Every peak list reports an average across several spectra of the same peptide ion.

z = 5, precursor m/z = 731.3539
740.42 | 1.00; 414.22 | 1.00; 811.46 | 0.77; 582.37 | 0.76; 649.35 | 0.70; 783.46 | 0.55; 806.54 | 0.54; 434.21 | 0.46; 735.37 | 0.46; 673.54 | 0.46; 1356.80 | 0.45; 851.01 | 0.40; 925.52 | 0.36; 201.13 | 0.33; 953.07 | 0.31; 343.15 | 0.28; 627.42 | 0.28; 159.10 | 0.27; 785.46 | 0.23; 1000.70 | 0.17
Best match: RGEAPATGAPPT(+79.97)PQAHHQ(+0.98)HHHPAAPTIAVSDSSLK
P(correct): 0.85
Also possible: none in contention
Matched intensity: 69%; Order not shown by the fragments: R1-E3, P5-A6, T7-G8, P10-H21, P22-I27, V29-D31, S32-K35
Ion assignments:
343.15  b3
414.22  b4
434.21  y4
582.37  b6
627.42  y18-H2O+++ or y18-NH3+++
735.37  y7
740.42  b8
783.46  a9
806.54  y8
811.46  b9
1000.70  b29-H2O+++
1356.80  y14

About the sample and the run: The sample was taken from Zea mays. Fragmentation used: HCD. Expect fragment mass errors of up to 0.5 m/z.